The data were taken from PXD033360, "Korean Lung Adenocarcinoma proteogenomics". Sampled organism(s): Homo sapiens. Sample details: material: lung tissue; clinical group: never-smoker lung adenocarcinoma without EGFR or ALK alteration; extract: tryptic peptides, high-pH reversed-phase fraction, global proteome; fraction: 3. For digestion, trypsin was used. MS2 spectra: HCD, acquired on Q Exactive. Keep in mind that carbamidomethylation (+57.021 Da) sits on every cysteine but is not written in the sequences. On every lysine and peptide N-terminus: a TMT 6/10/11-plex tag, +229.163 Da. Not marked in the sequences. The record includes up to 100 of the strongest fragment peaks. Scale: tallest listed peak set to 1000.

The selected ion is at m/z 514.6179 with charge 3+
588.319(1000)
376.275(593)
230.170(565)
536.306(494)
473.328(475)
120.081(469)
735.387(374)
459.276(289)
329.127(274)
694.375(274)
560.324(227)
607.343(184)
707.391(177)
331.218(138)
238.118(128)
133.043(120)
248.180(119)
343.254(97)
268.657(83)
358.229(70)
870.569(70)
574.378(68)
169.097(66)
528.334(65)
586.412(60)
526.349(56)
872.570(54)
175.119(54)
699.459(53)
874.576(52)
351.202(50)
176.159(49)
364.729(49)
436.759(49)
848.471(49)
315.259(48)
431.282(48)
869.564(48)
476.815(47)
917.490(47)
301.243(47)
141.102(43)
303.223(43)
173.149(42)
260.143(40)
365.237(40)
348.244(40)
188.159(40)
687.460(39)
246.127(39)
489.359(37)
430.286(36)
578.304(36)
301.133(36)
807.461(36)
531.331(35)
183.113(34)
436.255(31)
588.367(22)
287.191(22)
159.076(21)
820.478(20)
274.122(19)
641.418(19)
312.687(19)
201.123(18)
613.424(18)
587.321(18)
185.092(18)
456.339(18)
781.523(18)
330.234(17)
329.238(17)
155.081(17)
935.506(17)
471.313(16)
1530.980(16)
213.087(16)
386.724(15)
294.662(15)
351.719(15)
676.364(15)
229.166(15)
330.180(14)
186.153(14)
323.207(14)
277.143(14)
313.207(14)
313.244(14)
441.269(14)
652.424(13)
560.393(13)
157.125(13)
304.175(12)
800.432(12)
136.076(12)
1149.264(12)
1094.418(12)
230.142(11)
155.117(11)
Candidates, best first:
- TQEFLSACK - 0.99
Elemental formula: C62[13C]8H114N14[15N]2O20S
Calculated monoisotopic mass: 1540.8325 Da
Intensity explained: 63%
Backbone bonds with an ion: 8 of 8
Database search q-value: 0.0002
From protein: Syntaxin-5 (STX5, Q13190)
Species: Homo sapiens
Peak annotations: 120.081 immonium F, 133.043 immonium C(cam), 159.076 internal-SA, 183.113 internal-LS-H2O, 201.123 internal-LS, 230.170 whole tag, 260.143 y2-NH3(2+), 268.657 y2(2+), 303.223 a1, 304.175 y3(2+), 331.218 b1, 376.275 y1, 431.282 a2, 441.269 b2-H2O, 459.276 b2, 536.306 y2, 560.324 a3, 588.319 b3, 607.343 y3, 676.364 y4-H2O, 694.375 y4, 707.391 a4, 735.387 b4, 807.461 y5, 820.478 a5, 848.471 b5, 917.490 b6-H2O, 935.506 b6